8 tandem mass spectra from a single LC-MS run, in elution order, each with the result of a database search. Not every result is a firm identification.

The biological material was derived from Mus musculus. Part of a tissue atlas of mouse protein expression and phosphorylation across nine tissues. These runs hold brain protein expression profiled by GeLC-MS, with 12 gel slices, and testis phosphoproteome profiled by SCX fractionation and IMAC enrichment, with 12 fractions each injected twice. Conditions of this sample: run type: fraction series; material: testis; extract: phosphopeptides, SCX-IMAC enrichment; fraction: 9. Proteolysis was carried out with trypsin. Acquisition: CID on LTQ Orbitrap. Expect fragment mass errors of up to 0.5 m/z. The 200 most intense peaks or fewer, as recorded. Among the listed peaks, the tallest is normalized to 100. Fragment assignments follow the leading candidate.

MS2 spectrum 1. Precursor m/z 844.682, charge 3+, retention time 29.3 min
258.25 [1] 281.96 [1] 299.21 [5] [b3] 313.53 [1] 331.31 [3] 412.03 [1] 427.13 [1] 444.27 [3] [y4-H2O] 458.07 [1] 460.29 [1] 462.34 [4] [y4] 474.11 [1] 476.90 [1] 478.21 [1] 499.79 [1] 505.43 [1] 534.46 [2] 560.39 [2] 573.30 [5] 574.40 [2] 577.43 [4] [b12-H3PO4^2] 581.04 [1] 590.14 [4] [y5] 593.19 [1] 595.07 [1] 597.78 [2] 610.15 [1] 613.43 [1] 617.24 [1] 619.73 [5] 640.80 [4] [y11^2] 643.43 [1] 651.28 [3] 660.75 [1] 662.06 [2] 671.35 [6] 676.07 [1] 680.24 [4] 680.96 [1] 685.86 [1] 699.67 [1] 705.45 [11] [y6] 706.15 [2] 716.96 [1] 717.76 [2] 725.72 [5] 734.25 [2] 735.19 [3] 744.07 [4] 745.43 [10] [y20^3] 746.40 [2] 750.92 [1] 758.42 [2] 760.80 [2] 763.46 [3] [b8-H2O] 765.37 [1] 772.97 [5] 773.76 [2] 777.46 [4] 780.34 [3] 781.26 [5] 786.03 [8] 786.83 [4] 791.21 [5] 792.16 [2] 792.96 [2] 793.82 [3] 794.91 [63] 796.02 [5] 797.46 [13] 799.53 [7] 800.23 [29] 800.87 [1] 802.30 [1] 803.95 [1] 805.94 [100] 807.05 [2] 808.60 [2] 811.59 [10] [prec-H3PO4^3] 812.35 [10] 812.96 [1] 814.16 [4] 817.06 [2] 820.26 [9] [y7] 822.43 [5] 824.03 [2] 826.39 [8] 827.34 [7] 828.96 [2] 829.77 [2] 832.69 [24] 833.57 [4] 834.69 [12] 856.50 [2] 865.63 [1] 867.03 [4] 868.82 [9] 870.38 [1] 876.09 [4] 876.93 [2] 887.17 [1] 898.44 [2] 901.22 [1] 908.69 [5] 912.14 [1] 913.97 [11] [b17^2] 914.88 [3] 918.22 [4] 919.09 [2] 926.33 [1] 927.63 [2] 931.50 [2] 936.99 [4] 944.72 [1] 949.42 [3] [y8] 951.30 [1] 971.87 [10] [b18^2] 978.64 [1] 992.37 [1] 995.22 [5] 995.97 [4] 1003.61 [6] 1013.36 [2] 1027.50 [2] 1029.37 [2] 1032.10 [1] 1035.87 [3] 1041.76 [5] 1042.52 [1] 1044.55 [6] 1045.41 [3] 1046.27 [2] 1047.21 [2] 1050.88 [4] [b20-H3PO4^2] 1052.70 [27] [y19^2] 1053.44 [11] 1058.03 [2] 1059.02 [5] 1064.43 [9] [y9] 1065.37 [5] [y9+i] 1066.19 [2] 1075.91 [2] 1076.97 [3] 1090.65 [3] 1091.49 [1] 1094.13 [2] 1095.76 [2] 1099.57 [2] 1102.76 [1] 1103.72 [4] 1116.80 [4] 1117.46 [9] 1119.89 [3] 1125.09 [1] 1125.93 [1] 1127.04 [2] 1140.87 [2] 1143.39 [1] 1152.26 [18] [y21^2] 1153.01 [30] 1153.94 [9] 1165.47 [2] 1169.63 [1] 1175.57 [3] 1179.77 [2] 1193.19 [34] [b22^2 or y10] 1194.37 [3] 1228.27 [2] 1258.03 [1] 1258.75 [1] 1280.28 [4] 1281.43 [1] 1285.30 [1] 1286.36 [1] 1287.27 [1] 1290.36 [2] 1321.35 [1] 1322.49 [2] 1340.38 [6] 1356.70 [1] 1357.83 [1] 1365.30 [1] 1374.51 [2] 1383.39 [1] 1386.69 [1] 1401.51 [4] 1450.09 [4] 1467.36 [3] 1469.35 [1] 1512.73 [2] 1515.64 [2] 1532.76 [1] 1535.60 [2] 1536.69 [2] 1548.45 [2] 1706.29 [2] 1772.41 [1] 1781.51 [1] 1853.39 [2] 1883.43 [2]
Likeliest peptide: NLAKPGVTS[+79.9663]TSDSEDEDDQEGEK picked at isotope +1
Confidence in the match: speculative, 35%
Not ruled out: NLAKPGVTST[+79.9663]SDSEDEDDQEGEK picked at isotope +1 (speculative, 30%); NLAKPGVTSTS[+79.9663]DSEDEDDQEGEK picked at isotope +1 (speculative, 30%)
The peaks do not settle the modification site.
Protein match: PC4 and SFRS1-interacting protein (Psip1, Q99JF8)

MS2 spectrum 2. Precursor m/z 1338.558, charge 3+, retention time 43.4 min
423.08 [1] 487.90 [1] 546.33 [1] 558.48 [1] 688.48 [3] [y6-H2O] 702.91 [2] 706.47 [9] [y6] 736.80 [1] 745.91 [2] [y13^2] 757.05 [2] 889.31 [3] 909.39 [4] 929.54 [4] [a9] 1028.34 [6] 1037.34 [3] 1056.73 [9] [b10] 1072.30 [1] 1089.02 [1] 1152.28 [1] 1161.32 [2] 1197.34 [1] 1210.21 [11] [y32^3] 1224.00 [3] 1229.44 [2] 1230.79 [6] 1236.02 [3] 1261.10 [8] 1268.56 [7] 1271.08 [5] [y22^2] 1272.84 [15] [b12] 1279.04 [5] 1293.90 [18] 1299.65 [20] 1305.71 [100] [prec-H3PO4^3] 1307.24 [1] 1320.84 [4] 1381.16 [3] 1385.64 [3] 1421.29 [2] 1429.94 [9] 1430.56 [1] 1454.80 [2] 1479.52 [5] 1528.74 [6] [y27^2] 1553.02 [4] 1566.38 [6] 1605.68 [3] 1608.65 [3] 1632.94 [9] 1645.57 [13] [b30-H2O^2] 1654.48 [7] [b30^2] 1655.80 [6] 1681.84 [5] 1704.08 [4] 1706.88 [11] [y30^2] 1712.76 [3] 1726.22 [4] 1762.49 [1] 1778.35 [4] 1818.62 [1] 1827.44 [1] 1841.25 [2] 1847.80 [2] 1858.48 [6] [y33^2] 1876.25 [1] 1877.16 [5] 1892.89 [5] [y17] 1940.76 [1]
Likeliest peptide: LPSSTDKEVVDTLSNGS[+79.9663]ET[+79.9663]DGDDTPRDISDMTPDSR picked at isotope +1
Confidence in the match: speculative, 30%
Not ruled out: LPSSTDKEVVDTLS[+79.9663]NGSET[+79.9663]DGDDTPRDISDMTPDSR picked at isotope +1 (speculative, 15%); LPSSTDKEVVDTLS[+79.9663]NGSETDGDDT[+79.9663]PRDISDMTPDSR picked at isotope +1 (speculative, 10%); LPSSTDKEVVDTLS[+79.9663]NGSETDGDDTPRDIS[+79.9663]DMTPDSR picked at isotope +1 (speculative, 10%)
The peaks do not settle the modification site.

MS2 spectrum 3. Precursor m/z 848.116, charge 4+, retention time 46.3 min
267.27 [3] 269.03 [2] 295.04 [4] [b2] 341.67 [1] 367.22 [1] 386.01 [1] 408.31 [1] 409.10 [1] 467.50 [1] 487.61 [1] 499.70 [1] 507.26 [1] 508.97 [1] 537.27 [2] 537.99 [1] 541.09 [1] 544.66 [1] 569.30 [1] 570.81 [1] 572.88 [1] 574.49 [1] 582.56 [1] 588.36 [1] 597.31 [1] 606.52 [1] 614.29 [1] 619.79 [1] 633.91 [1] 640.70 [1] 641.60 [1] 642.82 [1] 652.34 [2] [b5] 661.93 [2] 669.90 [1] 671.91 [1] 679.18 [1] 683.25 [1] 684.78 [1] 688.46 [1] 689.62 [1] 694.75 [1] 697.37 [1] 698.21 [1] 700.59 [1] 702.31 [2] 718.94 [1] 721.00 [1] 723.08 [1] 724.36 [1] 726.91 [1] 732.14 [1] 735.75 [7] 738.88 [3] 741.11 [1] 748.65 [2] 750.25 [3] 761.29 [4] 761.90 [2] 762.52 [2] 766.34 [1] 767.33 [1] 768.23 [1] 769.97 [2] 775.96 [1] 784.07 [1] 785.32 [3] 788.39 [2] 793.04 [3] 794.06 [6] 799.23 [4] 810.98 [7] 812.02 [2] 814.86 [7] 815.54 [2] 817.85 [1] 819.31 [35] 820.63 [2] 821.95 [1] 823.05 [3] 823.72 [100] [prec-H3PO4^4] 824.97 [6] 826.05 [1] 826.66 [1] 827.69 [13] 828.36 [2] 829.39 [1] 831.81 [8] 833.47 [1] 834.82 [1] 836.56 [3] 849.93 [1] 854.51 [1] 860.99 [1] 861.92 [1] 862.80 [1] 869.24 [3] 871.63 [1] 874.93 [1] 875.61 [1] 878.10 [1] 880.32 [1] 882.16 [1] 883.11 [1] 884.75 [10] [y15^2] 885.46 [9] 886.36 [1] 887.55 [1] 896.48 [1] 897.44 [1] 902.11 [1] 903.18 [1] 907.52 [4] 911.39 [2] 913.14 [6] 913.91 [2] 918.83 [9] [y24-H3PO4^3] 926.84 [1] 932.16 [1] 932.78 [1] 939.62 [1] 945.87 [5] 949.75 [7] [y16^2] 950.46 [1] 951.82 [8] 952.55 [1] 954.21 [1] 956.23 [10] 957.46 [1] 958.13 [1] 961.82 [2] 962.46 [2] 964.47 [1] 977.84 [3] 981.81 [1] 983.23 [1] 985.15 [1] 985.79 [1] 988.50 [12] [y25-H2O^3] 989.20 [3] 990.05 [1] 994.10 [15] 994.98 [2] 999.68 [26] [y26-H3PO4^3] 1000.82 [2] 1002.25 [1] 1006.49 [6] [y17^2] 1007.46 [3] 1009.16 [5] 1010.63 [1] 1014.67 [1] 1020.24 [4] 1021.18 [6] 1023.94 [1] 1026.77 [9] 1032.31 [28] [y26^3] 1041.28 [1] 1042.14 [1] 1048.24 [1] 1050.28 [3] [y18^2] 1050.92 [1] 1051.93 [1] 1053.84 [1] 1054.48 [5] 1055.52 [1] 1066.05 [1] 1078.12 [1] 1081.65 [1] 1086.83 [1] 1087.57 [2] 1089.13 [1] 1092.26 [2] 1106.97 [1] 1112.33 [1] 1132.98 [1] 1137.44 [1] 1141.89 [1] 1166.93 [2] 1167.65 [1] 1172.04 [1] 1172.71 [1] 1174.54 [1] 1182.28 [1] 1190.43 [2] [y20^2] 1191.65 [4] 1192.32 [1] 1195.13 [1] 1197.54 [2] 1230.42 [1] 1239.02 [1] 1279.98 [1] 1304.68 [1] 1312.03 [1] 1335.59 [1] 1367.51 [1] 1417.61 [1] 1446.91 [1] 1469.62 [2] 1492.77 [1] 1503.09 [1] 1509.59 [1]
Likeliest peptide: MYLEDDELS[+79.9663]NSNEAEVEEAEEREHLLSK picked at isotope +1
Confidence in the match: good, 85%
Not ruled out: MYLEDDELSNS[+79.9663]NEAEVEEAEEREHLLSK picked at isotope +1 (speculative, 15%)
The peaks do not settle the modification site.
PTMs: phosphorylation on S9 | Chemical formula: C137H215N36O60PS | Monoisotopic mass: 3387.4338 Da | Protein match: Synaptonemal complex protein 2 (Sycp2, Q9CUU3)

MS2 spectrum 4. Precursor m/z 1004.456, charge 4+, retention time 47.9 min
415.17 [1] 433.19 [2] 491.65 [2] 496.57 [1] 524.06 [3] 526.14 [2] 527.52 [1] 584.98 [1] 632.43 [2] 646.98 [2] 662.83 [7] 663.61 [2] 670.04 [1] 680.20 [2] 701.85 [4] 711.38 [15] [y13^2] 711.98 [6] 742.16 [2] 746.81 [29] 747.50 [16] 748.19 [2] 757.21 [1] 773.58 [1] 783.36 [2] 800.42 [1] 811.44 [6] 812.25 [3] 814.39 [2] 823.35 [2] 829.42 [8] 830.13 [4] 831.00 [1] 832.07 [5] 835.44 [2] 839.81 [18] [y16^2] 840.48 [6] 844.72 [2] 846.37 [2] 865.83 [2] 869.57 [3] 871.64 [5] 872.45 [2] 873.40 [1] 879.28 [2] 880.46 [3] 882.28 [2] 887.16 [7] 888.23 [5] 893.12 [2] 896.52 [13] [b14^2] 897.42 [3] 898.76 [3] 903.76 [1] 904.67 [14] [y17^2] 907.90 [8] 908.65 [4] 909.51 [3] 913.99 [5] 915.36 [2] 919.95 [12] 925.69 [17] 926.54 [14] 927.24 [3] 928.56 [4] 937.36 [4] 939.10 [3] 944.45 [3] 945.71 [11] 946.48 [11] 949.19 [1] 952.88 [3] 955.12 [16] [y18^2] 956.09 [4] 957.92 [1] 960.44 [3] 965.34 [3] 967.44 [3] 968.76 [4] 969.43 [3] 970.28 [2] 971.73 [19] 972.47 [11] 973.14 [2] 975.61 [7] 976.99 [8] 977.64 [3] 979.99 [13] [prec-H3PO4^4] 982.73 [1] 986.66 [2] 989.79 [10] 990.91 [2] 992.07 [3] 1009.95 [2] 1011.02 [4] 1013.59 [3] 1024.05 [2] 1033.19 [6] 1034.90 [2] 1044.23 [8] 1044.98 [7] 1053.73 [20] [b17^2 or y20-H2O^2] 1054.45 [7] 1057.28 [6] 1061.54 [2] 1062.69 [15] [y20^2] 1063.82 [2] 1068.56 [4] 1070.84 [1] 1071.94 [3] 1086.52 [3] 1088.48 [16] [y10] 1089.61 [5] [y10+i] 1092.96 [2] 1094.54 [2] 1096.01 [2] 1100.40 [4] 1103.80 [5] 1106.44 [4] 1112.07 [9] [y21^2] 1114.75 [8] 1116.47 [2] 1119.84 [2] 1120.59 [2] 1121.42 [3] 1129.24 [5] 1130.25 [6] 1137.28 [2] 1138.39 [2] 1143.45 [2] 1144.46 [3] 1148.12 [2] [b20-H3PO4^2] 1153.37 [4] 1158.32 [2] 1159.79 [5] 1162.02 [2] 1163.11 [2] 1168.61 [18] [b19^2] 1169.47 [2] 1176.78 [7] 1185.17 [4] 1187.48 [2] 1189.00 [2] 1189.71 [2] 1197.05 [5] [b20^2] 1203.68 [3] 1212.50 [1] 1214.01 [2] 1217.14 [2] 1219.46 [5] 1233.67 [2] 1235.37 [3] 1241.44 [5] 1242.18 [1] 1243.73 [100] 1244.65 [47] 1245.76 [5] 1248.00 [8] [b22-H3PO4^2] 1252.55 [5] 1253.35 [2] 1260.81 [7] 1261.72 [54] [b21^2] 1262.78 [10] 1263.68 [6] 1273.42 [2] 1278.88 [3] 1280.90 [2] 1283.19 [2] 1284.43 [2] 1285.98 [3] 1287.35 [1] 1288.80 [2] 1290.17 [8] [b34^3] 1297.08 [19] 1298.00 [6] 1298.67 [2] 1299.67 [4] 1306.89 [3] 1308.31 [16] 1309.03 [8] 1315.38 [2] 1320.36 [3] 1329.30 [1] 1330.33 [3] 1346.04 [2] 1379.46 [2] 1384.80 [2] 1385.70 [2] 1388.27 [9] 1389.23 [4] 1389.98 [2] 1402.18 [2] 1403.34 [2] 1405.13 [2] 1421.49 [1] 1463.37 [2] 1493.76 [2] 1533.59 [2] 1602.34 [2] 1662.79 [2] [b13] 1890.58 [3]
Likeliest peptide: NIMTQQKDS[+79.9663]FEMEEVQSTEGEAPHVPATC[+57.0215]QLSLAK picked at isotope +1
Confidence in the match: tentative, 60%
Not ruled out: NIMT[+79.9663]QQKDSFEMEEVQSTEGEAPHVPATC[+57.0215]QLSLAK picked at isotope +1 (tentative, 40%)
The peaks do not settle the modification site.
Protein match: Protein ITPRID2 (Itprid2, Q922B9)

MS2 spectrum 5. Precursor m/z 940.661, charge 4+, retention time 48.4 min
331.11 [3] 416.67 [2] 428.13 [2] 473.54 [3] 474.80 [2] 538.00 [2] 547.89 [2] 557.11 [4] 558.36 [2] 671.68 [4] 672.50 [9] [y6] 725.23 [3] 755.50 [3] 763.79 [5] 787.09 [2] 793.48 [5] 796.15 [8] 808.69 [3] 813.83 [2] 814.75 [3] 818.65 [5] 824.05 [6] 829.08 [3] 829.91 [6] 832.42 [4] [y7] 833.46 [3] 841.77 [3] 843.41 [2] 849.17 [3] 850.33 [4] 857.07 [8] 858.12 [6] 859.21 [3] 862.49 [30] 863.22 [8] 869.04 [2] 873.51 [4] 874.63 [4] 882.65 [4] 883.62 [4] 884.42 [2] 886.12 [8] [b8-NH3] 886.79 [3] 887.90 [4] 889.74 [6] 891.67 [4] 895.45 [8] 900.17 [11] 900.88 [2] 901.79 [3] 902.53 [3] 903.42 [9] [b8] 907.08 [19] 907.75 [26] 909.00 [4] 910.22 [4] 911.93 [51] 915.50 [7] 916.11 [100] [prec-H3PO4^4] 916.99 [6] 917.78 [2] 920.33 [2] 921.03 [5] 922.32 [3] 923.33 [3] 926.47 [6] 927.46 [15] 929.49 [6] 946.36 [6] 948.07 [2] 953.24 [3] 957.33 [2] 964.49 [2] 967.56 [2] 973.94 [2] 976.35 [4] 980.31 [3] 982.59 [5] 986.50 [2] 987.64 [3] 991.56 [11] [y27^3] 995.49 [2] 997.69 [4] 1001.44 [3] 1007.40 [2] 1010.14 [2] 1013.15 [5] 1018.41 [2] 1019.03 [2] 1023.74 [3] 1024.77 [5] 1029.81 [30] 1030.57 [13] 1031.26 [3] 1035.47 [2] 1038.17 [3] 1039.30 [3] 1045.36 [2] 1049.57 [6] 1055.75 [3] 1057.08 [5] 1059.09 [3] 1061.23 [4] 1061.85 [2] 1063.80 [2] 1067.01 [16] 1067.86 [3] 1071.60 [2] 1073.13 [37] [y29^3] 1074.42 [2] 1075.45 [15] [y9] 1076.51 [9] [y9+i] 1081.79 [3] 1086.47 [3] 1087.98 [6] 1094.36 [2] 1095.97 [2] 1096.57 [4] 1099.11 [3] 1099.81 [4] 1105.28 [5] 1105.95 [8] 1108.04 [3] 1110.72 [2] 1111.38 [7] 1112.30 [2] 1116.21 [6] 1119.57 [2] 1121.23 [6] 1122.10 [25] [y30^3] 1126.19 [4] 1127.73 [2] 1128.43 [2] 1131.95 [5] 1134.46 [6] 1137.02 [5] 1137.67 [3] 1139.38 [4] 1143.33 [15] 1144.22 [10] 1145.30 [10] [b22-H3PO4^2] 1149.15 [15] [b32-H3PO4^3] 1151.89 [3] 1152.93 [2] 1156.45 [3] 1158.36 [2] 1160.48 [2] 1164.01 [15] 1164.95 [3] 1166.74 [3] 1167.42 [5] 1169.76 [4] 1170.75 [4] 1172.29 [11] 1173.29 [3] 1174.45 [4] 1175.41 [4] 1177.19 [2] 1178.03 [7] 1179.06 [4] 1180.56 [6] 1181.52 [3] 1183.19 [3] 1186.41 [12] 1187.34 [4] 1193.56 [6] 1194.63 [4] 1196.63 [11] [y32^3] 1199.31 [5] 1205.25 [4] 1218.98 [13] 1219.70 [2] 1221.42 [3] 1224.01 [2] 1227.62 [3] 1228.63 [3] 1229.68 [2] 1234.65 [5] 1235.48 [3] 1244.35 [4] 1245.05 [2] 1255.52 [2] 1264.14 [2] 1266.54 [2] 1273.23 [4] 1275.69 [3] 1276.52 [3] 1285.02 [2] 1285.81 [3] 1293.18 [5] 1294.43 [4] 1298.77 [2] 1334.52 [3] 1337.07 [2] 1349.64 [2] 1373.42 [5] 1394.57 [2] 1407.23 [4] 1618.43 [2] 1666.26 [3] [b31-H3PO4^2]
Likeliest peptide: N[+0.9840]GGS[+79.9663]FEDDLSLGAEANHLHEPDAQVENC[+57.0215]NNILAK
Confidence in the match: fair, 80%
Not ruled out: NGGS[+79.9663]FEDDLSLGAEAN[+0.9840]HLHEPDAQVENC[+57.0215]NNILAK (speculative, 10%)
Protein match: Protein ITPRID2 (Itprid2, Q922B9)

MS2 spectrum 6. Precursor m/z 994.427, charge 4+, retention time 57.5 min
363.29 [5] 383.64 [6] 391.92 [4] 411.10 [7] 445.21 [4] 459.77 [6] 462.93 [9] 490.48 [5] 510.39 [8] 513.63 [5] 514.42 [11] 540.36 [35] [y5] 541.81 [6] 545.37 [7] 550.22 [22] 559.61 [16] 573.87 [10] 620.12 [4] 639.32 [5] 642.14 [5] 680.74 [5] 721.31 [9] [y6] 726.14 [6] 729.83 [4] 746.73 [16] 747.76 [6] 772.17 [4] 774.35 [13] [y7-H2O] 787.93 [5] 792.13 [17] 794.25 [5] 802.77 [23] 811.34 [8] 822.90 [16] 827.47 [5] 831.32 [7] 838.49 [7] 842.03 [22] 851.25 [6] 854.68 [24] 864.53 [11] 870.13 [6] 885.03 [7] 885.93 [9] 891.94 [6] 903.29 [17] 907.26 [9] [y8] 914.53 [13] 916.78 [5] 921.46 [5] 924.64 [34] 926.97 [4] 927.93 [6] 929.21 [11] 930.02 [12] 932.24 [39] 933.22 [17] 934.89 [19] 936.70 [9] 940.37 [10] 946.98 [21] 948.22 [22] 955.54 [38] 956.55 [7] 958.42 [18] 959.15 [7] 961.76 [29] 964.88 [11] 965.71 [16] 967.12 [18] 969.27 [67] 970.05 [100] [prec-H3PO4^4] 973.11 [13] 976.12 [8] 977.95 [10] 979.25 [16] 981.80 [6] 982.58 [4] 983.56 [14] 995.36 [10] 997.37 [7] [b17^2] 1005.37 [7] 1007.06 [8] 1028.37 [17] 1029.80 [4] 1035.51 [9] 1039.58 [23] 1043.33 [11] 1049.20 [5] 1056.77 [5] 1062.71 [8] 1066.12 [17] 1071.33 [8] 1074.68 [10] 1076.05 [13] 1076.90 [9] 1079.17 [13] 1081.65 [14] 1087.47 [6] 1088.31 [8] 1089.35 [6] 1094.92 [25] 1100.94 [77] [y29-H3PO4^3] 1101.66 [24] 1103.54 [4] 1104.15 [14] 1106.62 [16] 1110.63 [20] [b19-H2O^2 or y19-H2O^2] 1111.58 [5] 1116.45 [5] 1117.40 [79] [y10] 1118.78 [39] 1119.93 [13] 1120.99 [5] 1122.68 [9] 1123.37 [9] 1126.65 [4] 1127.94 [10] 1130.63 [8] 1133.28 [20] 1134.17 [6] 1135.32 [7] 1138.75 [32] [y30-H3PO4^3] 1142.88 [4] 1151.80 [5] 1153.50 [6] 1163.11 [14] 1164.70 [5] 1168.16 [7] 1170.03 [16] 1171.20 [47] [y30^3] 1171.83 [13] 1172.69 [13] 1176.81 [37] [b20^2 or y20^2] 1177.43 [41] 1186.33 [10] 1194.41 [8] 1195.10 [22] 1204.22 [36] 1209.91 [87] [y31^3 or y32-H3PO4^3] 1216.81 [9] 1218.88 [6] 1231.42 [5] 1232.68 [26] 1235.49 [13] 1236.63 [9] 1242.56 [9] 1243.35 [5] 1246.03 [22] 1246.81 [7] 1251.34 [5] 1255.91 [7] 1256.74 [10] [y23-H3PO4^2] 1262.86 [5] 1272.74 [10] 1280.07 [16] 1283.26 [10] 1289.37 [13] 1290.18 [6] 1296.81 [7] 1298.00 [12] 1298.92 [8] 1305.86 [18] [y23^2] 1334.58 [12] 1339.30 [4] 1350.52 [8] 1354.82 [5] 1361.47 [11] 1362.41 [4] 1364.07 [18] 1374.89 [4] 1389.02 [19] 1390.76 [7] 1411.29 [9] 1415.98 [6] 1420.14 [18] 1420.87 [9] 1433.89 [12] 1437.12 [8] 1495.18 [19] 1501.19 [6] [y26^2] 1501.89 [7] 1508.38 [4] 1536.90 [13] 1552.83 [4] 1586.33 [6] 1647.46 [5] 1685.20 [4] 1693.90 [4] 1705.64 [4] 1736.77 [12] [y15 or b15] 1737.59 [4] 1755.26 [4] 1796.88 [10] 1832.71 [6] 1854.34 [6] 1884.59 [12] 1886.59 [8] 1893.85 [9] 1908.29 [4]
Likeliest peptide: FTVDLDS[+79.9663]DEDFSGLDEKDEDEDFLPLDAT[+79.9663]PPKAK picked at isotope +1
Confidence in the match: fair, 65%
Not ruled out: FT[+79.9663]VDLDSDEDFSGLDEKDEDEDFLPLDAT[+79.9663]PPKAK picked at isotope +1 (speculative, 30%)
The peaks do not settle the modification site.
Protein match: DNA topoisomerase 2-alpha (Top2a, Q01320)

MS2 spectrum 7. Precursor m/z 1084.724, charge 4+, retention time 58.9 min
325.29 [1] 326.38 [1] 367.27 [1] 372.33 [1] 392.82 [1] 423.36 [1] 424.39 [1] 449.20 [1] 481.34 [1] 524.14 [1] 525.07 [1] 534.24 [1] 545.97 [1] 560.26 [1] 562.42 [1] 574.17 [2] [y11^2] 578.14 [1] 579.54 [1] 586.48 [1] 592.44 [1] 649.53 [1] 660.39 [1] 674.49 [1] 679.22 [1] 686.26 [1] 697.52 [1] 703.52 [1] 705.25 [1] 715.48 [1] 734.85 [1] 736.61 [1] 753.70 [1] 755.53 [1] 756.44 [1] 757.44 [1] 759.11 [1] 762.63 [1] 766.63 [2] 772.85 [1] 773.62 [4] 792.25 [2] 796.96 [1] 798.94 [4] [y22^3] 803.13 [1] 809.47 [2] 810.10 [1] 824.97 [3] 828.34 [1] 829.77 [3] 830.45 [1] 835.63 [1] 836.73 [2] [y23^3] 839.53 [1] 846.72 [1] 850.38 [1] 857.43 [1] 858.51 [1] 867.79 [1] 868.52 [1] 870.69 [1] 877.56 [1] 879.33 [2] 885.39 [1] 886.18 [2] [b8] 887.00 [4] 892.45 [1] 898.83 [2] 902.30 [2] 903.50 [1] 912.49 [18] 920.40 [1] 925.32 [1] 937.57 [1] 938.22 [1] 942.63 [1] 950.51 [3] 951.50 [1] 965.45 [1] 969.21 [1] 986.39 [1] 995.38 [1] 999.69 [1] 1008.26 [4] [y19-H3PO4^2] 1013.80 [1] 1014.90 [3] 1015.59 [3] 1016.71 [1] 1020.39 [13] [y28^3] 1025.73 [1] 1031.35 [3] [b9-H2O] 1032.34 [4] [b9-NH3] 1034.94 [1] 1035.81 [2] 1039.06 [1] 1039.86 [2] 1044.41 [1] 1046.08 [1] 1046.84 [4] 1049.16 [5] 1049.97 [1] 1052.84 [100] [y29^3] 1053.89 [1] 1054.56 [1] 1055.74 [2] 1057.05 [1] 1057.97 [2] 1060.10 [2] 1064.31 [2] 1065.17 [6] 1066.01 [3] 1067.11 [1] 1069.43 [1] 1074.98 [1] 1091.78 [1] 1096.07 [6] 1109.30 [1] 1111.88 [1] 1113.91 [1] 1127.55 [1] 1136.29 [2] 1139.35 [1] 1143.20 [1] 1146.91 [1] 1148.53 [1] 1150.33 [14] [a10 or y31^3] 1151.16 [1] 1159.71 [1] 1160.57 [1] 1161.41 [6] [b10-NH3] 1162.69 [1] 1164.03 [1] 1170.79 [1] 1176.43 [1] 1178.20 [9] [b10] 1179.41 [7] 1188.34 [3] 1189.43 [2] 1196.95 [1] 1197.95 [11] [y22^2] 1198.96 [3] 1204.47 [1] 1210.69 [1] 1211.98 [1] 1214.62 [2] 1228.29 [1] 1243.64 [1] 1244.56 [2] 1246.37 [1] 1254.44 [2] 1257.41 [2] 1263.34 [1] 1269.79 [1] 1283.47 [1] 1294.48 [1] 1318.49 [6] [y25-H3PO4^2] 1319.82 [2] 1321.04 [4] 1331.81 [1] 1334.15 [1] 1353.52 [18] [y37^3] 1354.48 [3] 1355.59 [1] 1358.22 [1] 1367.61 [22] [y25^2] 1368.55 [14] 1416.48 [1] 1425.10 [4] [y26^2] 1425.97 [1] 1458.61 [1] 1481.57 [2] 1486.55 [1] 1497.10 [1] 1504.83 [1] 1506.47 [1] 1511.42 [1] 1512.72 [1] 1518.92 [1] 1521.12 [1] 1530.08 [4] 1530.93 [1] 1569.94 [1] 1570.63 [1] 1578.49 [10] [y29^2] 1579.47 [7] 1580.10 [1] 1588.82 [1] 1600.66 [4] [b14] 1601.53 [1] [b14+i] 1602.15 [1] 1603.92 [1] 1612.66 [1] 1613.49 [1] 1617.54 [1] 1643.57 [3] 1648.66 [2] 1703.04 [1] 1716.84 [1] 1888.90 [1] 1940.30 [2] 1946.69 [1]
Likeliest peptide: YLPLNTALYEPPLDPELPALDS[+79.9663]DGDS[+79.9663]DDGEDGGGDEKRK picked at isotope +2
Confidence in the match: firm, 98%
PTMs: phosphorylation on S22 and phosphorylation on S26 | Chemical formula: C179H275N45O76P2 | Monoisotopic mass: 4332.8512 Da | Protein match: PHD finger protein 10 (Phf10, Q9D8M7)

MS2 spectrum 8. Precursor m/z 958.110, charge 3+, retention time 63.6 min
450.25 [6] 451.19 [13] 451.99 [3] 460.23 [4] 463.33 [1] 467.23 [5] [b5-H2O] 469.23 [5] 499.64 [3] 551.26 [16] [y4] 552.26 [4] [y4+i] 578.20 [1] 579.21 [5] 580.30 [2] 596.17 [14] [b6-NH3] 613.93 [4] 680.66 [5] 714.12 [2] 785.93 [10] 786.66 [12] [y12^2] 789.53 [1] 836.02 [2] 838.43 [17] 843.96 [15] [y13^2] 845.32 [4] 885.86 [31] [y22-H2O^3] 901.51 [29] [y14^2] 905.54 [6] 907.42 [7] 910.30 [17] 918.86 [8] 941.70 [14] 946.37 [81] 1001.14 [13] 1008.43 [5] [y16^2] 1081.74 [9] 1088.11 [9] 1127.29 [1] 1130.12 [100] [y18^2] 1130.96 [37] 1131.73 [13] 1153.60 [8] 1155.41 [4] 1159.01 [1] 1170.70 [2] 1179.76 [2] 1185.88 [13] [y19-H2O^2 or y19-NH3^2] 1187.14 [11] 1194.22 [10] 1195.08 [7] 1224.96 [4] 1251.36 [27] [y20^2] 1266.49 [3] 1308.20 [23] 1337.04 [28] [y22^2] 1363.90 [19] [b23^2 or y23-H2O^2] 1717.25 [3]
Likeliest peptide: QAGNNQPFTLDDVQ[+0.9840]YMIFHTPFC[+57.0215]K
Confidence in the match: speculative, 25%
Not ruled out: QAGNNQPFTLDDVQYMIFHTPFC[+57.0215]K picked at isotope +1 (speculative, 15%); QAGN[+0.9840]NQPFTLDDVQYMIFHTPFC[+57.0215]K (speculative, 15%); QAGNN[+0.9840]QPFTLDDVQYMIFHTPFC[+57.0215]K (speculative, 15%)